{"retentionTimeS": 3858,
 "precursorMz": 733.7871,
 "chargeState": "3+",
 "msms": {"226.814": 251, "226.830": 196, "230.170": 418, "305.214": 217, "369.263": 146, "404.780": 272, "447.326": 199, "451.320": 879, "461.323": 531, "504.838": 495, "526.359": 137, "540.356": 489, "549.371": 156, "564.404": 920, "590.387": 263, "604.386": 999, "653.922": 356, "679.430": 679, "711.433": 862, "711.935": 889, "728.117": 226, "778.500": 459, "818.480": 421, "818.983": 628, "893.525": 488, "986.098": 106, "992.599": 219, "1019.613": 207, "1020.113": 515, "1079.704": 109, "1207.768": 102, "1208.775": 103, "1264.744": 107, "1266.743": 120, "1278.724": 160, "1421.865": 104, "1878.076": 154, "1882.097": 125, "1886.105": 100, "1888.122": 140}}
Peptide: [+304.2071]-K[+304.2071]AISAQVDVDIK[+304.2071]
Reliability: very high, 99%
Next best: nothing close
Elemental formula: C80[13C]21H174N18[15N]6O28
Precursor error: -2.8 ppm
Matched intensity: 77%
Bond coverage: 11 of 11
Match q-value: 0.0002
From protein: Type 2 DNA topoisomerase 6 subunit B (top6B, Q6MJB6)
Protein positions: 140-151
Species: Bdellovibrio bacteriovorus
Neutral mass: 2198.339 Da
Order not shown by the fragments: none
Peak annotations: 305.21 is whole tag | 369.26 is b1²⁺ | 404.78 is b2²⁺ | 451.32 is y1 | 461.32 is b3²⁺ | 504.84 is b4²⁺ | 540.36 is b5²⁺ | 564.40 is y2 | 604.39 is b6²⁺ | 653.92 is b7²⁺ | 679.43 is y3 | 711.43 is b8²⁺ | 711.94 is b8²⁺ iso1 | 728.12 is precursor-NH3³⁺ | 778.50 is y4 | 818.48 is b10²⁺ | 818.98 is b10²⁺ iso1 | 893.53 is y5 | 992.60 is y6 | 1079.70 is b5 | 1207.77 is b6 | 1208.78 is b6 iso1 | 1278.72 is y9 | 1421.87 is b8

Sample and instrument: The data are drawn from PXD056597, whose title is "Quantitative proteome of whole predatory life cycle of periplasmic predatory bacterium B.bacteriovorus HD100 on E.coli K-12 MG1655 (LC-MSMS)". Taxonomy: Bdellovibrio bacteriovorus HD100. The proteins had been digested by trypsin. Measured on Orbitrap Fusion Lumos.